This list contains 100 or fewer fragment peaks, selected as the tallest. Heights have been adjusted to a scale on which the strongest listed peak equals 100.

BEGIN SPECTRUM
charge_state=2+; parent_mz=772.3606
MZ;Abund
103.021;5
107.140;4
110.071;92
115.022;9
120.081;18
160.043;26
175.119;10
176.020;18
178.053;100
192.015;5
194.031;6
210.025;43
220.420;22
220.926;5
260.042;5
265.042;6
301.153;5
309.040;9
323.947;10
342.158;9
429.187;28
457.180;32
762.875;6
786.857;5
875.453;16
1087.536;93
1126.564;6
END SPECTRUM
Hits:
- DGFHPDSAEGSVGLR [0.60]
- something else [0.40]
Observed mass: 1542.707 Da
Ions assigned: 110.071 (imm. H) | 120.081 (imm. F) | 175.119 (y(1)) | 301.153 (internal GSVG) | 342.158 (internal GFH) | 429.187 (a(4)) | 457.180 (b(4)) | 875.453 (y(9)) | 1087.536 (y(11))

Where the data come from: The proteins were cleaved with trypsin. Instrument = Orbitrap Fusion. Where isotope peaks gave a fragment's charge, it was converted to its singly charged m/z.